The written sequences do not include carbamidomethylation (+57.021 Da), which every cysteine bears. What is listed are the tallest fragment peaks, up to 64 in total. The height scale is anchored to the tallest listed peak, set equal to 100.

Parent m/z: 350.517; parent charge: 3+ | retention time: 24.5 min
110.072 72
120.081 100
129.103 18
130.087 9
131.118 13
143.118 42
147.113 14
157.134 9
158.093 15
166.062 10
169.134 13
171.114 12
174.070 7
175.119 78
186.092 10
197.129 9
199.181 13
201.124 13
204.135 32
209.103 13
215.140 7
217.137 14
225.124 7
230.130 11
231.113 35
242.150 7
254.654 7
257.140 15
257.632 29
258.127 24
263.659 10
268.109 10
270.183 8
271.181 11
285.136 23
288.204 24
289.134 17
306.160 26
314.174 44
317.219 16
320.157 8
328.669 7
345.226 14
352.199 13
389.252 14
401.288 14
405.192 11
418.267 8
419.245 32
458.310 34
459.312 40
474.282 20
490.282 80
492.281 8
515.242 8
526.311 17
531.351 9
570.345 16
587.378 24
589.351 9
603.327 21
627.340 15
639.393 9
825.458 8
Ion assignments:
110.07	immonium H
120.08	immonium F
158.09	y1-NH3
175.12	y1
258.13	b2-H2O
289.13	y2-NH3
306.16	y2
314.17	y5++
405.19	b3-H2O
419.25	y3
490.28	y4
627.34	y5
Sequences that fit:
1. QFFHAIMR: near certain, 99%
Mods: none
Theoretical neutral mass: 1048.5277 Da
Protein match: ATP-dependent translocase ABCB1 (ABCB1, P08183)
Protein's organism: Homo sapiens

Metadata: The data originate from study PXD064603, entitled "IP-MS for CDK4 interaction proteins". Sample: Homo sapiens. Sample details: strain: HEK-293T; material: cells; genotype: Flag empty vector; treatment: anti-Flag immunoprecipitation; time: 48 h after transfection; extract: Flag M2-agarose pull-down, SDS-PAGE. The protease used was trypsin. Recorded with HCD fragmentation (instrument: Orbitrap Fusion Lumos).